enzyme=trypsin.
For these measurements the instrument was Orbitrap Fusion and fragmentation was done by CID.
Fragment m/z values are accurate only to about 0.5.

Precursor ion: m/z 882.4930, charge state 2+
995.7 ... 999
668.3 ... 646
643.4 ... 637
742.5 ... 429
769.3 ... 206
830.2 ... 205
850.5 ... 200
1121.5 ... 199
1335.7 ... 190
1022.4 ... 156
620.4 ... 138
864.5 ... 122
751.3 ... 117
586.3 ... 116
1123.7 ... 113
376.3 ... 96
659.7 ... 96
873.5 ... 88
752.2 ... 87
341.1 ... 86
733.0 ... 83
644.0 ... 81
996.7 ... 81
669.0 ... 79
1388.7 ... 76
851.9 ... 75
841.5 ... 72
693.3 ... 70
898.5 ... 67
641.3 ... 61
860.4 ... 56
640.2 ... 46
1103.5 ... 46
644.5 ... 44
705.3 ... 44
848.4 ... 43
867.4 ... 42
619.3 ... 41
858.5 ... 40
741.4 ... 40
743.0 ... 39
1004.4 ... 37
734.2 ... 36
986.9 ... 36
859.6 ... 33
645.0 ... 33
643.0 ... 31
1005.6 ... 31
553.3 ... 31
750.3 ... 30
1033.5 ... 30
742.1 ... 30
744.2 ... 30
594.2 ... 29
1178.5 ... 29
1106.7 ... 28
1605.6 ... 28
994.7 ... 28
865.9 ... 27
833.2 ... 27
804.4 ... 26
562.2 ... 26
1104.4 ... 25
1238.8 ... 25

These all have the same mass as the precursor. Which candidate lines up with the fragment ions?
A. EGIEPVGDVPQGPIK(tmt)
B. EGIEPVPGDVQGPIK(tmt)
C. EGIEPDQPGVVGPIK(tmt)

EGIEPDQPGVVGPIK(tmt), candidate C. b and y ions matched to peaks: 10 for A, 10 for B and 20 for C.

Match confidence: firm, 99%
Identified fragments: {"376.3": "y1 +K(tmt)", "586.3": "y3 +PI", "643.4": "y4 +G", "742.5": "y5 +V", "841.5": "y6 +V", "898.5": "y7 +G", "995.7": "y8 +P", "1123.7": "y9 +Q", "562.2": "y9^2", "1238.8": "y10 +D", "1335.7": "y11 +P", "668.3": "y11^2", "733.0": "y12^2 +E", "641.3": "b6", "769.3": "b7 +Q", "1022.4": "b10 +PGV", "1121.5": "b11 +V", "1178.5": "b12 +G", "1388.7": "b14 +PI", "1106.7": "y9-NH3", "751.3": "b7-H2O", "848.4": "b8-H2O", "1004.4": "b10-H2O", "1103.5": "b11-H2O", "873.5": "p-H2O^2", "996.7": "y8 iso1"}